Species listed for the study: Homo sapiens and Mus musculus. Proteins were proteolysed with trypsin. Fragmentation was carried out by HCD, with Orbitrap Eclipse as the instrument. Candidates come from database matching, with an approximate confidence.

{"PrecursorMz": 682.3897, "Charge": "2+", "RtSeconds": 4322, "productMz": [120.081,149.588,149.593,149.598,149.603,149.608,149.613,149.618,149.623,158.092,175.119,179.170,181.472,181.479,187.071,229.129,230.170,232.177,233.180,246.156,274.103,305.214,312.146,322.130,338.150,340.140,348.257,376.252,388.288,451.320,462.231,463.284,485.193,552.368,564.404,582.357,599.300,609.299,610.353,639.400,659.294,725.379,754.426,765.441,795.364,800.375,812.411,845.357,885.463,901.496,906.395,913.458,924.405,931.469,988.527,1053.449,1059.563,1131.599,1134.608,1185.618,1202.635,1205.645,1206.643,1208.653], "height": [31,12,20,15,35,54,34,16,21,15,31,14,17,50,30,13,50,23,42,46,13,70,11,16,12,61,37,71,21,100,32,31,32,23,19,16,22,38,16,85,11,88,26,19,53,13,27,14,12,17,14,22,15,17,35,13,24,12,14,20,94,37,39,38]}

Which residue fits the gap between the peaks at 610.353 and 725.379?
Measured gap 115.026 versus residue mass 115.027: a match to aspartate (D).

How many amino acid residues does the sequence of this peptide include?
Number of residues: 7.

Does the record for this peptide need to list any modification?
Yes, list a TMTpro tag on the N-terminus and a TMTpro tag on K7.

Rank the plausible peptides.
1. (+304.21)-ASFDSTK(+304.21) | near certain, 99%

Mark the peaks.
{"451.320": "y1", "552.368": "y2", "639.400": "y3", "754.426": "y4", "901.496": "y5", "988.527": "y6", "376.252": "b1", "463.284": "b2", "610.353": "b3", "725.379": "b4", "812.411": "b5", "913.458": "b6", "348.257": "a1", "582.357": "a3", "885.463": "a6", "120.081": "Imm-F", "305.214": "tag ion"}

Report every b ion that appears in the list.
b1, b2, b3, b4, b5 and b6.

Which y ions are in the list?
y1, y2, y3, y4, y5 and y6.

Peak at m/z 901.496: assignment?
mz=901.496; ion=y5; description=the last 5 residues (FDSTK), charge 1+